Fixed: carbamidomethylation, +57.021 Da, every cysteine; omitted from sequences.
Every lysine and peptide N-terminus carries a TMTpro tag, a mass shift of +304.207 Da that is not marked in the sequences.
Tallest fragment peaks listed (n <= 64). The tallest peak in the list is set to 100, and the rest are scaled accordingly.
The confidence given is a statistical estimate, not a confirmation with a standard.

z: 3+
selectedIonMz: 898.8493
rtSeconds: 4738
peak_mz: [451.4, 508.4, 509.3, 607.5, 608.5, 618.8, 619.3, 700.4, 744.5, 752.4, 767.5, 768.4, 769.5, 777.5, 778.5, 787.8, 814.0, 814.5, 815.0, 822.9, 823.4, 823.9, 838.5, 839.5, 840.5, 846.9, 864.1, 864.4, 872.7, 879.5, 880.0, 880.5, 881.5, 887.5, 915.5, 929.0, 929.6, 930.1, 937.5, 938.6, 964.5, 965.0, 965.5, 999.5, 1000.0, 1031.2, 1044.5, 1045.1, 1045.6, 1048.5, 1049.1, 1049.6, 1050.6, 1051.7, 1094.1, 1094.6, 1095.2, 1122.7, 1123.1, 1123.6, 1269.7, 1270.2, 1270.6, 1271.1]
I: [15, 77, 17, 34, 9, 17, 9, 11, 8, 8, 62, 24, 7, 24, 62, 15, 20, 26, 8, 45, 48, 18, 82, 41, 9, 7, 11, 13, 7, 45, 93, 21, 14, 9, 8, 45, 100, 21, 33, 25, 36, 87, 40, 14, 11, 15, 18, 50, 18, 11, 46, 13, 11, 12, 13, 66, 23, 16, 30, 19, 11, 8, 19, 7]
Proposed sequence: KGDDLVYSSALVACVGK
Chance of being right: 99%
Theoretical neutral mass: 2693.5244 Da | Precursor mass error: +0.6 ppm | Explained intensity: 48% | Protein: Putative monooxygenase (KY5_6098, A0A291QHX8) | Position in protein: 220-236 | Organism: Streptomyces formicae | Residues the ladder does not order: K1-V6
Fragment annotation: 965.0 b13++, 838.5 y5, 508.4 y2, 767.5 y4, 778.5 b9-H2O++, 823.4 b10++, 879.5 b11++, 929.0 b12++, 839.5 y5 isotope, 607.5 y3, 937.5 y6, 938.6 y6 isotope, 768.4 y4 isotope, 777.5 b2-NH3, 814.0 b10-H2O++, 1044.5 b14++, 618.8 b6++, 509.3 y2 isotope, 1122.7 b16++, 451.4 y1, 787.8 b9++, 1094.1 b15++, 700.4 b7++, 608.5 y3 isotope

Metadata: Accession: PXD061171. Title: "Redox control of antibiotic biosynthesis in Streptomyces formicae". Sample: Streptomyces formicae. Sample conditions: material: whole-cell biomass; medium: SFM agar; time: 5 days growth. Peptides were produced with trypsin as the protease. Note that the data were acquired on Orbitrap Eclipse with CID fragmentation. Fragment m/z values are accurate only to about 0.5.